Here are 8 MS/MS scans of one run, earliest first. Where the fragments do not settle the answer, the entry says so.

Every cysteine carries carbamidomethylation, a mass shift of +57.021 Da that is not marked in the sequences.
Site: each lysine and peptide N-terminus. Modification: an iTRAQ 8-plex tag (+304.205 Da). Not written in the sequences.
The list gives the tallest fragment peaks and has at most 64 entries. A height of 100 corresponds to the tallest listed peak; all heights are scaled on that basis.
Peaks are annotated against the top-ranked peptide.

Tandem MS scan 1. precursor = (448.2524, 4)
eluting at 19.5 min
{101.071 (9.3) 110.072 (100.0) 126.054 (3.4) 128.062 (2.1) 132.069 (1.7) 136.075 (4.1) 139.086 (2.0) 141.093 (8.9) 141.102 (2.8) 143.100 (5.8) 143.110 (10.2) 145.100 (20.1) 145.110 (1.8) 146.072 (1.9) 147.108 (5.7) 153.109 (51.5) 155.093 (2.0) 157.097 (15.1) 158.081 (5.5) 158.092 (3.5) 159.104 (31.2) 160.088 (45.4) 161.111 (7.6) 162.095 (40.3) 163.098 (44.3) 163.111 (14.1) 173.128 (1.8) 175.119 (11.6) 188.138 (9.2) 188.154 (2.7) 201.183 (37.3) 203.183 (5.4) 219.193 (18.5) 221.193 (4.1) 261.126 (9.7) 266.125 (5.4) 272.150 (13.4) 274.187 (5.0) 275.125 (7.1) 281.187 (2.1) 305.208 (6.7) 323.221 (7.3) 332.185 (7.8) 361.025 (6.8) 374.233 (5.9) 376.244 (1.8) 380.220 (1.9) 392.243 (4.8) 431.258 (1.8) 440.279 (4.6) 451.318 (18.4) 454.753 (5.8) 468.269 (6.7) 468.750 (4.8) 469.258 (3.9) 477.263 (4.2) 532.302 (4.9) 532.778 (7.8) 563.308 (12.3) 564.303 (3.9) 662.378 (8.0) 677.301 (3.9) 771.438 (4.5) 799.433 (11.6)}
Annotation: 451.318 -> y1, 392.243 -> b1, 563.308 -> b3, 662.378 -> b4, 799.433 -> b5, 468.750 -> b6++, 532.778 -> b7++, 431.258 -> b2-H2O, 771.438 -> a5, 101.071 -> imm(Q), 110.072 -> imm(H)
Shortlist:
  SGNVHHQFQK, probability 0.90
Molecular formula: C65[13C]14H124N24[15N]2O21; Intensity explained: 25%; Cleavages seen: 7 of 9; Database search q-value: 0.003

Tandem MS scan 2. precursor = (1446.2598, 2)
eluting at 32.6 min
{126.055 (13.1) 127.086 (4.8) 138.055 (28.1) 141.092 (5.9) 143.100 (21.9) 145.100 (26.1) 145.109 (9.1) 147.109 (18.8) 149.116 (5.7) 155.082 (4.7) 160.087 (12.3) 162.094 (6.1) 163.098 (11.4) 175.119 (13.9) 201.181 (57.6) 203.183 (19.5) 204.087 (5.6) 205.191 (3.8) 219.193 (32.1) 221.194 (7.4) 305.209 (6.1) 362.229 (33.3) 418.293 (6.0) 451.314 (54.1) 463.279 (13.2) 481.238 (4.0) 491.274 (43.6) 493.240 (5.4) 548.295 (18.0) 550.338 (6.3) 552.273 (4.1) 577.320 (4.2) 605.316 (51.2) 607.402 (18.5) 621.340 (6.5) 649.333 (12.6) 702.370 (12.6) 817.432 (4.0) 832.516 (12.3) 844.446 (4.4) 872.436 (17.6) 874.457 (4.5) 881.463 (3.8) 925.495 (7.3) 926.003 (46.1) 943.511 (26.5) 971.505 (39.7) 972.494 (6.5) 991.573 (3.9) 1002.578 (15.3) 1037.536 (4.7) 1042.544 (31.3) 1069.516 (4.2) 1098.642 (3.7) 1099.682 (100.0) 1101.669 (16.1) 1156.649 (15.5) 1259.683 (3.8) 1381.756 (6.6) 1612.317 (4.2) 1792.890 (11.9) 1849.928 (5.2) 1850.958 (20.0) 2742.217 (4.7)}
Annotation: 451.314 -> y1, 607.402 -> y3, 832.516 -> y5, 1002.578 -> y7, 1156.649 -> y9, 1381.756 -> y12, 1849.928 -> y18, 925.495 -> y18++, 362.229 -> b1, 491.274 -> b2, 548.295 -> b3, 605.316 -> b4, 702.370 -> b5, 872.436 -> b7, 971.505 -> b8, 1042.544 -> b9, 1792.890 -> b19, 463.279 -> a2, 577.320 -> a4, 844.446 -> a7, 943.511 -> a8, 493.240 -> int PP[Oxidation]GPQ, 552.273 -> int P[Oxidation]GPQGV, 305.209 -> intact tag
Shortlist:
  GEGGPP[Oxidation]GVAGPP[Oxidation]GGSGPAGPP[Oxidation]GPQGVK, probability 0.70
  anything else, probability 0.30

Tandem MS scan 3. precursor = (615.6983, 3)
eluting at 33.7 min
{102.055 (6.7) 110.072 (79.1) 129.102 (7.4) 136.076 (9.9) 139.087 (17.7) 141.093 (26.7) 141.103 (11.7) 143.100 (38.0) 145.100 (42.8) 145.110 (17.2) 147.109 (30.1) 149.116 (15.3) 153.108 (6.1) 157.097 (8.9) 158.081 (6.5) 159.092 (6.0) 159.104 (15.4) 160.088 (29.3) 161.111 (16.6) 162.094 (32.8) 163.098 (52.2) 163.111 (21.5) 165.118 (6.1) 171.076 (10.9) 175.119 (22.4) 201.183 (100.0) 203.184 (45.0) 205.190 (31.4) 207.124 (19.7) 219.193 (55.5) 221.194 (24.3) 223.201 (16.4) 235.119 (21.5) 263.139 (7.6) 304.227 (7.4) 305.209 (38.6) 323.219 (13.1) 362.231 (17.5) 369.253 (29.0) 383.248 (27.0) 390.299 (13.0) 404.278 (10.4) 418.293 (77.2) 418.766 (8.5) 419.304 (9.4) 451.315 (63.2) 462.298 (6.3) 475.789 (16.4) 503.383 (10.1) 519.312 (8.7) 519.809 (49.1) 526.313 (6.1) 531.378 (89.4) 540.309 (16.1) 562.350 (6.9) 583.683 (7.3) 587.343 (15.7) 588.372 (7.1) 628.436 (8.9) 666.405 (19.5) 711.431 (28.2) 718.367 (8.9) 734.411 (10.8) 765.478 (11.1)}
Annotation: 451.315 -> y1, 666.405 -> y3, 418.293 -> b1, 531.378 -> b2, 628.436 -> b3, 765.478 -> b4, 383.248 -> b4++, 418.766 -> b5++, 475.789 -> b6++, 540.309 -> b7++, 562.350 -> y2-NH3, 390.299 -> a1, 503.383 -> a2, 102.055 -> imm(E), 110.072 -> imm(H), 305.209 -> intact tag
Shortlist:
  LLPHANEVSQK at M+1, probability 0.98
Molecular formula: C68[13C]14H138N22[15N]2O23; Intensity explained: 33%; Cleavages seen: 9 of 10; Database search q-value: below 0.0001; From protein: Apolipoprotein A-IV (APOA4, P06727)

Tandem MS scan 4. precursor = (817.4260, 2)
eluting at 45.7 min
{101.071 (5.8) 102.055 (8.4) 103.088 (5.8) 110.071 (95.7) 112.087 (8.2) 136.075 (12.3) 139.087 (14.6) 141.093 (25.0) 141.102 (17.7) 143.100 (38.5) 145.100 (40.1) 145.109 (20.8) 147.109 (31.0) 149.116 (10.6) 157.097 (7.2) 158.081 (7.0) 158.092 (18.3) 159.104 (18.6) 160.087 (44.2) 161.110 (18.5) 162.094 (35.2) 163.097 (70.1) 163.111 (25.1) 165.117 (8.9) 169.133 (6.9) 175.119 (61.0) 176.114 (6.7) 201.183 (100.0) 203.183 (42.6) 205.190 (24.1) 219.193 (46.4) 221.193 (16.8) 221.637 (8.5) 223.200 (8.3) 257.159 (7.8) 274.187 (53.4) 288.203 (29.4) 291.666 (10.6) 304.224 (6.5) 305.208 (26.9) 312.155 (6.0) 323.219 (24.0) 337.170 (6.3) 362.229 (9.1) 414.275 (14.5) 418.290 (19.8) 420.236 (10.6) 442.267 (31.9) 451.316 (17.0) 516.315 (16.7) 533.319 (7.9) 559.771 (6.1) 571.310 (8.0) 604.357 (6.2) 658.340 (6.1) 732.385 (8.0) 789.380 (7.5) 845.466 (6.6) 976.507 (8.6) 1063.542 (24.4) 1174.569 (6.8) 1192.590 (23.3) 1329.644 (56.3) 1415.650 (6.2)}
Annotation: 175.119 -> y1, 274.187 -> y2, 516.315 -> y4, 732.385 -> y6, 845.466 -> y7, 976.507 -> y8, 1063.542 -> y9, 1192.590 -> y10, 442.267 -> b1, 571.310 -> b2, 658.340 -> b3, 789.380 -> b4, 559.771 -> b7++, 158.092 -> y1-NH3, 257.159 -> y2-NH3, 1174.569 -> y10-H2O, 414.275 -> a1, 102.055 -> imm(E), 110.071 -> imm(H), 112.087 -> imm(R-NH3), 305.208 -> intact tag
Shortlist:
  HESMISELEVR, probability 0.99
Molecular formula: C62[13C]7H116N19[15N]O23S; Intensity explained: 32%; Cleavages seen: 8 of 10; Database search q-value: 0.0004; From protein: Myosin-11 (MYH11, P35749)

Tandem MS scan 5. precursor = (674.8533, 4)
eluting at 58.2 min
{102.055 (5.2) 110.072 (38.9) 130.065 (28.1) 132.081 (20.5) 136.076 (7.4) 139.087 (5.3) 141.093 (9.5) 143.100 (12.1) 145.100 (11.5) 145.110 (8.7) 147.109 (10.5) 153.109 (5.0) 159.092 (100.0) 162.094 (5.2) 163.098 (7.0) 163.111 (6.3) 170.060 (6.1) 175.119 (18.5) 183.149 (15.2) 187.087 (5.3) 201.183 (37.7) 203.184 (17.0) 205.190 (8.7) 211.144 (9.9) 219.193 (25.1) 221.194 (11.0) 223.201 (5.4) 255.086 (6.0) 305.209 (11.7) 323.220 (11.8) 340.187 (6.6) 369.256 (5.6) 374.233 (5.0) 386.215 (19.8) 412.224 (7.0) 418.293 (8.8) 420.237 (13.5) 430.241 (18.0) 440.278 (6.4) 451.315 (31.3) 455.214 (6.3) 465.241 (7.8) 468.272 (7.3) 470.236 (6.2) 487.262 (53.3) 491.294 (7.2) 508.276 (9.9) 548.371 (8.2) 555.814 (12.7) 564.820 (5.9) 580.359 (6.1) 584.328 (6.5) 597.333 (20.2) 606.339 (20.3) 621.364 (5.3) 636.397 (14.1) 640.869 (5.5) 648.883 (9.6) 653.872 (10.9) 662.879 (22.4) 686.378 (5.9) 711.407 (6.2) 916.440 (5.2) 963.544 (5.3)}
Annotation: 175.119 -> y1, 430.241 -> y4, 487.262 -> y5, 916.440 -> y8, 420.237 -> b1, 491.294 -> b3++, 555.814 -> b4++, 606.339 -> b5++, 662.879 -> b6++, 711.407 -> b7++, 412.224 -> y4-H2O, 470.236 -> y5-NH3, 597.333 -> b5-H2O++, 653.872 -> b6-H2O++, 340.187 -> int PLE, 455.214 -> int PLED, 102.055 -> imm(E), 159.092 -> imm(W)
Shortlist:
  DKEETLPLEDGWWGPGTR at M+2, probability 0.99
Molecular formula: C107[13C]14H184N30[15N]2O37; Intensity explained: 39%; Cleavages seen: 10 of 17; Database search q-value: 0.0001; From protein: Epoxide hydrolase 1 (EPHX1, P07099)

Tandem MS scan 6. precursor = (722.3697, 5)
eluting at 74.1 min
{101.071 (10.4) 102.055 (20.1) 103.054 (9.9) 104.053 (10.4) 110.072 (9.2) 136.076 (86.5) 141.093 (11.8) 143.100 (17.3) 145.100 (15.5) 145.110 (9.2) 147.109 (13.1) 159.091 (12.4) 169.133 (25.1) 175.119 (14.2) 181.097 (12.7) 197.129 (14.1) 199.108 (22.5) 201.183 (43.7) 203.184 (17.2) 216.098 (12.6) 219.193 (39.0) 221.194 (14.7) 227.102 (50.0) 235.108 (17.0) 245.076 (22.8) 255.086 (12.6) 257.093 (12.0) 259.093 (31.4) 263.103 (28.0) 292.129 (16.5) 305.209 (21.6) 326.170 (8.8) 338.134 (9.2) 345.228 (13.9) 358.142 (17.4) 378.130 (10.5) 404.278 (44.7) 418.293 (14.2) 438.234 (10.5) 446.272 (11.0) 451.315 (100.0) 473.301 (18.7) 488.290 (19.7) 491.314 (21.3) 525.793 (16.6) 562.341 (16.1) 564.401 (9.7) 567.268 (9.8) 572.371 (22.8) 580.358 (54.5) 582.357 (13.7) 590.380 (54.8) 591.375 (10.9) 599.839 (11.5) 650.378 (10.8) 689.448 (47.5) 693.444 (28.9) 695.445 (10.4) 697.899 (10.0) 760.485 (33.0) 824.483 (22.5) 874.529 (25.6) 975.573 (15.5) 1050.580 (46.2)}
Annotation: 451.315 -> y1, 580.358 -> y2, 693.444 -> y3, 824.483 -> y4, 1050.580 -> y6, 525.793 -> y6++, 404.278 -> b1, 491.314 -> b2, 590.380 -> b3, 689.448 -> b4, 760.485 -> b5, 874.529 -> b6, 975.573 -> b7, 473.301 -> b2-H2O, 572.371 -> b3-H2O, 169.133 -> int PV-CO, 181.097 -> int TP-H2O, 197.129 -> int PV, 199.108 -> int TP, 216.098 -> int NT, 227.102 -> int PE, 235.108 -> int FD-CO, 245.076 -> int DE, 263.103 -> int FD, 292.129 -> int YQ, 326.170 -> int PVE, 358.142 -> int PEM, 378.130 -> int DFD, 438.234 -> int PSGPV, 101.071 -> imm(Q), 102.055 -> imm(E), 104.053 -> imm(M), 136.076 -> imm(Y), 305.209 -> intact tag
Shortlist:
  VSVVANTPSGPVEAFDFDEYQPEMLEK at M+1, probability 0.90
Molecular formula: C148[13C]14H248N36[15N]2O52S; Intensity explained: 68%; Cleavages seen: 12 of 26; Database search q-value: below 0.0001; From protein: Collagen alpha-3(VI) chain (COL6A3, P12111)

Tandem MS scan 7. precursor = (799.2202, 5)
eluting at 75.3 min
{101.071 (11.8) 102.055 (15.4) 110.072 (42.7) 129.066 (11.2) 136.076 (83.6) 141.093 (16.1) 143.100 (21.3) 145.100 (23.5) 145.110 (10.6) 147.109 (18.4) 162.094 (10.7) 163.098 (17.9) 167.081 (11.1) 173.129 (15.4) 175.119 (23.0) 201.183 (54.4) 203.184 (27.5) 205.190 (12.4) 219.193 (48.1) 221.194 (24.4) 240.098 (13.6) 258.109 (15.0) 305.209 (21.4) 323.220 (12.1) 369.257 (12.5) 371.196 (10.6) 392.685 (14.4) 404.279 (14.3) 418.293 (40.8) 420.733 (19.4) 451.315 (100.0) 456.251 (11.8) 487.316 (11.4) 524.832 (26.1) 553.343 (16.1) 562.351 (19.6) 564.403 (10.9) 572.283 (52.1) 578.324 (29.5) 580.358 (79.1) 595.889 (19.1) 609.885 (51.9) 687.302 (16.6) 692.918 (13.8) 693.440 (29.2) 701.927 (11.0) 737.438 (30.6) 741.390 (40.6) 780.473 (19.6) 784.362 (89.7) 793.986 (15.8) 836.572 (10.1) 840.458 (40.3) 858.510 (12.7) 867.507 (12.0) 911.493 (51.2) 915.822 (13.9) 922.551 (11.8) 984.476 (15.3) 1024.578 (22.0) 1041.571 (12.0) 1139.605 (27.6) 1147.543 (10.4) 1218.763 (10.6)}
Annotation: 175.119 -> y1, 572.283 -> y4, 687.302 -> y5, 784.362 -> y6, 392.685 -> y6++, 984.476 -> y8, 1147.543 -> y9, 369.257 -> b1++, 836.572 -> b2, 524.832 -> b4++, 553.343 -> b5++, 1218.763 -> b6, 609.885 -> b6++, 701.927 -> b8++, 737.438 -> b9++, 793.986 -> b10++, 858.510 -> b11++, 922.551 -> b12++, 915.822 -> b19+++, 692.918 -> b8-H2O++, 101.071 -> imm(Q), 102.055 -> imm(E), 110.072 -> imm(H), 136.076 -> imm(Y), 305.209 -> intact tag
Shortlist:
  KVPDGLPSALEQLYMEHNNVYTVPDSYFR at M+1, probability 0.90
Molecular formula: C167[13C]14H276N44[15N]2O53S; Intensity explained: 39%; Cleavages seen: 17 of 28; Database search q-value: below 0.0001; From protein: Fibromodulin (FMOD, Q06828)

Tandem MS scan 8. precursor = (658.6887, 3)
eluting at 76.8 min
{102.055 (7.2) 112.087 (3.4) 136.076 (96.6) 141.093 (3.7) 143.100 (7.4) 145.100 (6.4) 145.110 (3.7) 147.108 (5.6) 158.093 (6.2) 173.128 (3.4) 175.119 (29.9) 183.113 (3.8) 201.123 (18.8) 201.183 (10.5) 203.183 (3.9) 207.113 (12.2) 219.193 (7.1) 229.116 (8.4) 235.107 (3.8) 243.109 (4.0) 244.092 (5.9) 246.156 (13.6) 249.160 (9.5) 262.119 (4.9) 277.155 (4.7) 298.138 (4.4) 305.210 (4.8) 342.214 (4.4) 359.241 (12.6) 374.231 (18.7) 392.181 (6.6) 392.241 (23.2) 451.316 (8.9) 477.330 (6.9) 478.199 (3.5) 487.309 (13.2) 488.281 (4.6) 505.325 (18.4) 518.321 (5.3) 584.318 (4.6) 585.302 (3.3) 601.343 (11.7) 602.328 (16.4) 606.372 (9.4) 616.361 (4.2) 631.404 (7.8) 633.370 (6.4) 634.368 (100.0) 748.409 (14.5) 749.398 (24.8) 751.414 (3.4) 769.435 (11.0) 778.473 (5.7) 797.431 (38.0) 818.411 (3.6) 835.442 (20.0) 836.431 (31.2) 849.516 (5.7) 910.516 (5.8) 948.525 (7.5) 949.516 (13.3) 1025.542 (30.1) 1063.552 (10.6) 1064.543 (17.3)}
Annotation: 175.119 -> y1, 246.156 -> y2, 359.241 -> y3, 601.343 -> y5, 748.409 -> y6, 835.442 -> y7, 948.525 -> y8, 1063.552 -> y9, 392.241 -> b1, 505.325 -> b2, 634.368 -> b3, 797.431 -> b4, 910.516 -> b5, 1025.542 -> b6, 158.093 -> y1-NH3, 342.214 -> y3-NH3, 584.318 -> y5-NH3, 818.411 -> y7-NH3, 616.361 -> b3-H2O, 477.330 -> a2, 606.372 -> a3, 769.435 -> a4, 173.128 -> int LS-CO, 183.113 -> int LS-H2O, 201.123 -> int LS, 207.113 -> int SF-CO, 229.116 -> int LD, 235.107 -> int SF, 243.109 -> int NQ, 249.160 -> int YL-CO, 262.119 -> int FN, 277.155 -> int YL, 392.181 -> int YLD, 102.055 -> imm(E), 112.087 -> imm(R-NH3), 136.076 -> imm(Y), 305.210 -> intact tag
Shortlist:
  SLEYLDLSFNQIAR at M+1, probability 0.45
  SLEYLDLSFNQ[Deamidated]IAR, probability 0.40
Either deamidation, or the instrument picked a heavier isotope.
From protein: Lumican (LUM, P51884)

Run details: Species: Homo sapiens. Experimental condition: material: uterosacral ligament connective tissue. Digestion of the proteins employed trypsin. MS/MS acquired on Q Exactive.